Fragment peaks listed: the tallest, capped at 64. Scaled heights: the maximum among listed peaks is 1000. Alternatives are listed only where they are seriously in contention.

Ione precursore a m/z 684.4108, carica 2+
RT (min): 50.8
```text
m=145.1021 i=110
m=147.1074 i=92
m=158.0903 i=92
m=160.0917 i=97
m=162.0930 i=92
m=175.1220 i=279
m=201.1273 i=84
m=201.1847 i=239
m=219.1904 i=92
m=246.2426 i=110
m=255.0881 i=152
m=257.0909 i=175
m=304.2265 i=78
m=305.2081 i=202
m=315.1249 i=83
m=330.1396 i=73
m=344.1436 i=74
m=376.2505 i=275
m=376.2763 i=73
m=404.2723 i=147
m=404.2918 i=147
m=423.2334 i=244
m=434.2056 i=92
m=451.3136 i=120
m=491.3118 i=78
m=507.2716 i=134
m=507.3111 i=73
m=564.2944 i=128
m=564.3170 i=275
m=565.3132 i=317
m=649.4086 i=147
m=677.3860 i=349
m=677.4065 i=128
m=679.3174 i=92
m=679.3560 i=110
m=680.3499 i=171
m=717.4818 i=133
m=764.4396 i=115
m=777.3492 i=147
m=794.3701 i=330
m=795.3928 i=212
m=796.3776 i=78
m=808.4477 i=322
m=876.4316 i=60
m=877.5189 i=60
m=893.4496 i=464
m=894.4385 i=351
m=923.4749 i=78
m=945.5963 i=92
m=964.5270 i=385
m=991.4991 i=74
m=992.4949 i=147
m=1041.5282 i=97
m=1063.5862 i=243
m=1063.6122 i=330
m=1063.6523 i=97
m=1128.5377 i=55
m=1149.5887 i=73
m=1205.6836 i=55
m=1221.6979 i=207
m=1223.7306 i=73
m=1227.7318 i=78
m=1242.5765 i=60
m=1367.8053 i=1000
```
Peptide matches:
1. (itraq8)-VSILLDFTR (confidence 90%)
Modifications: an iTRAQ 8-plex tag on the N-terminus
Elemental formula: C56[13C]7H106N15[15N]O17
Monoisotopic mass: 1366.8127 Da
Matched intensity: 14%
Backbone bonds with an ion: 6 of 8
Taxon: Mus musculus
Measured neutral mass: 1366.807 Da
Stretches of unproven order: L5-D6, F7-T8
Identified fragments: 964.5270 -> y8, 175.1220 -> y1, 423.2334 -> y3, 717.4818 -> b4, 764.4396 -> y6, 945.5963 -> b6, 158.0903 -> y1-NH3, 491.3118 -> b2, 877.5189 -> y7

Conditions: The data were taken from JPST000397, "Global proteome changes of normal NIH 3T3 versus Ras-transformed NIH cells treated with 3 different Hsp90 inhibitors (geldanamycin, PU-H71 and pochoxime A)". Sample organism: Mus musculus. Sample conditions: material: cultured fibroblast cells; time: 24 h treatment; medium: DMEM with 10% fetal bovine serum; mixed in run: normal NIH-3T3 and Ras-transformed NIH-3T3 cells treated with vehicle (DMSO), geldanamycin, PU-H71 or pochoxime A. Proteins were digested with trypsin. The data come from TripleTOF 5600.